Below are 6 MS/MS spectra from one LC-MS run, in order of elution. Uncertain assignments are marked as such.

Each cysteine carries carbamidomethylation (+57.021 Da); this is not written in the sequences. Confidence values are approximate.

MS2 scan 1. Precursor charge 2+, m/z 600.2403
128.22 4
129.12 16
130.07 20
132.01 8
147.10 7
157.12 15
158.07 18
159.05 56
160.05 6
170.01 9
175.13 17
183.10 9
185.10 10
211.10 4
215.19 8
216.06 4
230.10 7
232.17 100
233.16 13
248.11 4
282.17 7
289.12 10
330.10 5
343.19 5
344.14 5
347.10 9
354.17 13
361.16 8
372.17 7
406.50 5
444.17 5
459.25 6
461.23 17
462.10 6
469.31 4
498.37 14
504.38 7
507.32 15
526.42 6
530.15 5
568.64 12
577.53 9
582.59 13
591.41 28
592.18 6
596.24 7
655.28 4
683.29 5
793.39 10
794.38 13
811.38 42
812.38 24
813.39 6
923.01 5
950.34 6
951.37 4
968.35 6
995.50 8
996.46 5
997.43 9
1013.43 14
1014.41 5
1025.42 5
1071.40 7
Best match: no confident match

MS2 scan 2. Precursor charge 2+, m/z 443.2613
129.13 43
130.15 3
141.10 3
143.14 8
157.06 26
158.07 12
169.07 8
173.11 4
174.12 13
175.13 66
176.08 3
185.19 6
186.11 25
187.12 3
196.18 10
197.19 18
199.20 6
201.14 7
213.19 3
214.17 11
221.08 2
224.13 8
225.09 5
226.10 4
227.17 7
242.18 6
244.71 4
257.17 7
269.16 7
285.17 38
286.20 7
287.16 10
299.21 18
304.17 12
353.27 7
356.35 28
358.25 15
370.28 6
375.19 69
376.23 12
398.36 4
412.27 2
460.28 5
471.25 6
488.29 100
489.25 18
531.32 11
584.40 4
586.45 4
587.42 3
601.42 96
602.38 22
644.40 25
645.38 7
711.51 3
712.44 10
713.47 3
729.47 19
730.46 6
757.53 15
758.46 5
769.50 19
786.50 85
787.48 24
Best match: no reliable match

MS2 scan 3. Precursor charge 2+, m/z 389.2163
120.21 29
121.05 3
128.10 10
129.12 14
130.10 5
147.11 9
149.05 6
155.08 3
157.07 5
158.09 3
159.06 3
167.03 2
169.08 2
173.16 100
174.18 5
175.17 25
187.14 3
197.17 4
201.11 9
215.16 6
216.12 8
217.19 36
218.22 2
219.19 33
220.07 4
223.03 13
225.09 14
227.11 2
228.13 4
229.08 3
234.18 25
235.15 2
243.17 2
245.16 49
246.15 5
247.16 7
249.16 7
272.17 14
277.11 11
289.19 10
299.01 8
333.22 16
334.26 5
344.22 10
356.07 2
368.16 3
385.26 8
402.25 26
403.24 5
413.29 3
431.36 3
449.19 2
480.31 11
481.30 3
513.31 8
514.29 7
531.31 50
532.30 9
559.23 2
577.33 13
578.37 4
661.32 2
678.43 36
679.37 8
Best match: VFVDAAR (likely, 80%) or anything else (unlikely, 20%)
Peak identities: 120.21: imm(F), 175.17: y1, 219.19: a2, 228.13: y2-H2O, 247.16: b2, 513.31: y5-H2O, 531.31: y5, 661.32: y6-NH3, 678.43: y6, 679.37: y6 M+1

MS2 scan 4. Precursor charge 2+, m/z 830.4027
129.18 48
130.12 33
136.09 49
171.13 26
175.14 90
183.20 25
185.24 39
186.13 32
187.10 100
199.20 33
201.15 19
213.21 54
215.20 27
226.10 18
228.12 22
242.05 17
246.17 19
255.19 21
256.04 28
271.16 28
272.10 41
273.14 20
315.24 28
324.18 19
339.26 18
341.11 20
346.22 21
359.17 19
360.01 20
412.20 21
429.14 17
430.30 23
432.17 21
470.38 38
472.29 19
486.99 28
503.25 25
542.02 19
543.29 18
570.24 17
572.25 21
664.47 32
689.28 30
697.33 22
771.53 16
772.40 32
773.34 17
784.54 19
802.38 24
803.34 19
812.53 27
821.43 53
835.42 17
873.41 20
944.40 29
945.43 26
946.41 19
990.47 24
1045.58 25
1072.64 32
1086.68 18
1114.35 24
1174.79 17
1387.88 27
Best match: QCANLQAAIADAEQR with an M+1 precursor (probable, 90%)
Mods: only the fixed ones; Molecular formula: C66H111N23O25S; Monoisotopic mass: 1657.7842 Da
Peak identities: 175.14: y1, 271.16: b2-H2O, 272.10: b2-NH3, 360.01: b3, 432.17: y3, 503.25: y4, 570.24: b5-NH3, 689.28: y6, 697.33: b6-H2O, 802.38: y7, 873.41: y8, 944.40: y9, 1072.64: y10

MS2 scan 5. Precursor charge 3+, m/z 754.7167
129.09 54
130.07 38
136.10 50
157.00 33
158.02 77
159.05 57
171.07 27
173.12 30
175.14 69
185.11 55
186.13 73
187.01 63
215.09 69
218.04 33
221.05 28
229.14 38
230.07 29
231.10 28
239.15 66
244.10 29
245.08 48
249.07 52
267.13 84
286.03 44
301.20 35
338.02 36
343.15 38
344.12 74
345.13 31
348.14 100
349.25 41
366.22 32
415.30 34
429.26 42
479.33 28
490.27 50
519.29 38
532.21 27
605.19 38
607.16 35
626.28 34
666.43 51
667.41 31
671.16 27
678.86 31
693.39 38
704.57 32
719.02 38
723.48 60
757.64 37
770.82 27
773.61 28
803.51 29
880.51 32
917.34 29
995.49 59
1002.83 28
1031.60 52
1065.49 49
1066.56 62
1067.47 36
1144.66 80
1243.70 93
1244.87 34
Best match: unknown

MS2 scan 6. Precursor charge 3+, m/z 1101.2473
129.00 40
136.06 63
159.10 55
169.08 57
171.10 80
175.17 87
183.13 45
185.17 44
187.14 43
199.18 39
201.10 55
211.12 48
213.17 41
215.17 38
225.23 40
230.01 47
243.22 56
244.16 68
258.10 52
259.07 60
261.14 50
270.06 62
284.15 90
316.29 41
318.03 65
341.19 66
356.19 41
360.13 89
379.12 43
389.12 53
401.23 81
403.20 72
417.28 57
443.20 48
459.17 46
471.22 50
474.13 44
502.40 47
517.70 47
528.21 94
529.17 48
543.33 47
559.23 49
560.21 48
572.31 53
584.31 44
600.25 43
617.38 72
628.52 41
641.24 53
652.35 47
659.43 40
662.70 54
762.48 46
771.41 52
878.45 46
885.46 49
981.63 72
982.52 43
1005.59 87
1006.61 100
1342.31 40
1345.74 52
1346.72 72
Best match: STLEEVVDADLLIHVVDGSDVNPLAQINAVR (probable, 90%)
Mods: none; Molecular formula: C143H237N39O50; Monoisotopic mass: 3300.7201 Da
Peak identities: 175.17: y1, 459.17: y4, 572.31: y5, 659.43: b6, 771.41: y7, 981.63: y9, 982.52: y9 M+1

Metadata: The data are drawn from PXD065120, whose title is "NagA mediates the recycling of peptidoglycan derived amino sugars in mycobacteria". Taxon: Mycolicibacterium smegmatis. Peptides were produced with trypsin as the protease. Data acquired on Orbitrap Fusion. MS2 resolution: low (0.5 m/z tolerance).